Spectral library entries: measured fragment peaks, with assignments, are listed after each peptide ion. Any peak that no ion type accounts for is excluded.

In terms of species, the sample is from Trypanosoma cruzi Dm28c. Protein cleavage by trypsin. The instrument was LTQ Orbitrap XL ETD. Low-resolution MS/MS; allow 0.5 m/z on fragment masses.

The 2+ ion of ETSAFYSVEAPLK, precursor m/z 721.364
357.2 20 y3
371.1 27 b4-H2O
428.2 35 y4
518.2 35 b5-H2O
536.2 7 b5
557.3 32 y5
558.3 9 y5 iso1
606.5 8 y11 2+
656.4 33 y6
657.4 10 y6 iso1
743.4 82 y7
744.4 30 y7 iso1
867.4 8 b8-H2O
906.4 100 y8
907.4 36 y8 iso1
996.4 16 b9-H2O
1014.4 10 b9
1053.5 35 y9
1054.5 18 y9 iso1
1067.5 11 b10-H2O
1211.6 11 y11
Confidence: very high

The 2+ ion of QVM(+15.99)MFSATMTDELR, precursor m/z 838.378
288.2 11 y2
357.2 6 b3-H2O
358.1 36 b3-NH3
417.3 11 y3
489.2 29 b4-NH3
515.2 6 y4-NH3
532.3 13 y4
633.3 27 y5
634.3 10 y5 iso1
636.2 21 b5-NH3
653.3 18 b5
715.9 8 y12-H2O 2+
722.2 7 b6-H2O
723.3 9 b6-NH3
764.3 40 y6
765.4 12 y6 iso1
793.3 10 b7-H2O
865.4 58 y7
866.4 24 y7 iso1
895.4 9 b8-NH3
918.4 8 y8-H2O
936.3 48 y8
937.4 15 y8 iso1
1005.5 12 y9-H2O
1023.4 100 y9
1024.4 48 y9 iso1
1170.5 42 y10
1171.5 13 y10 iso1
1301.6 18 y11
1302.6 14 y11 iso1
1370.6 8 b12-H2O
1448.6 25 y12
1449.6 13 y12 iso1
Confidence: very high

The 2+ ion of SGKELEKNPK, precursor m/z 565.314
226.1 28 y2-H2O
244.1 40 y2
358.2 42 y3
384.3 26 b4-H2O
402.2 61 b4
403.2 18 b4 iso1
486.3 79 y4
487.4 26 y4 iso1
492.4 24 b9 2+
493.5 48 y8 2+
497.3 24 b5-H2O
615.4 64 y5
644.3 54 b6
645.4 24 b6 iso1
728.4 100 y6
729.4 29 y6 iso1
772.4 31 b7
839.4 21 y7-H2O
857.4 98 y7
858.4 33 y7 iso1
868.5 52 b8-H2O
886.5 31 b8
Confidence: very high

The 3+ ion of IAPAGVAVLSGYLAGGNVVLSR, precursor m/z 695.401
262.1 19 y2
375.2 48 y3
474.4 47 y4
509.3 41 b6
550.4 29 b12 2+
603.4 14 y12 2+
607.2 38 b13 2+
642.5 29 b14 2+
647.1 18 y13 2+
651.4 14 a8
744.5 44 y7
745.5 17 y7 iso1
792.5 33 b9
793.5 15 b9 iso1
801.5 100 y8
802.5 53 y8 iso1
806.2 80 b18 2+
855.6 85 b19 2+
872.4 52 y9
873.5 22 y9 iso1
912.3 45 b20 2+
950.8 56 y20 2+
1099.7 26 b12
1100.5 22 b12 iso1
Confidence: very high